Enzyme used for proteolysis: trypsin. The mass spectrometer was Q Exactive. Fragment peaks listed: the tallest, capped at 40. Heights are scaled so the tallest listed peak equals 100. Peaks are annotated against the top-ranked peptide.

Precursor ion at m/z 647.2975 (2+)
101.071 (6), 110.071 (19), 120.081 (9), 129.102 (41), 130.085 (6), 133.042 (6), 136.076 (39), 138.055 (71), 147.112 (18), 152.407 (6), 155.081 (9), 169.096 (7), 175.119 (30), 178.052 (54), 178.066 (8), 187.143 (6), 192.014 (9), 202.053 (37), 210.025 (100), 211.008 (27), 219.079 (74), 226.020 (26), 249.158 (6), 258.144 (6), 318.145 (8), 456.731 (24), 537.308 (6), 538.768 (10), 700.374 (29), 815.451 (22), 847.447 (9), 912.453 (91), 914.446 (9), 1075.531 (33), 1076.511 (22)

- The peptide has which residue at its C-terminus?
  R, that is, arginine.

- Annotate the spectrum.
  y1 (175.119) | y4 (537.308) | y5 (700.374) | y7 (912.453) | y7^2 (456.731) | b2 (219.079) | b2-CH4SO (155.081) | b3-CH4SO (318.145) | imm(F) (120.081) | imm(Y) (136.076)

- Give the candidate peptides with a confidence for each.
  AM[Oxidation]YPDYFSKR
Match confidence: 99%
Competing matches: none in contention

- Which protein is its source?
  NADH dehydrogenase [ubiquinone] 1 beta subcomplex subunit 9 (Ndufb9, Q9CQJ8, Mus musculus), residues 113 to 122.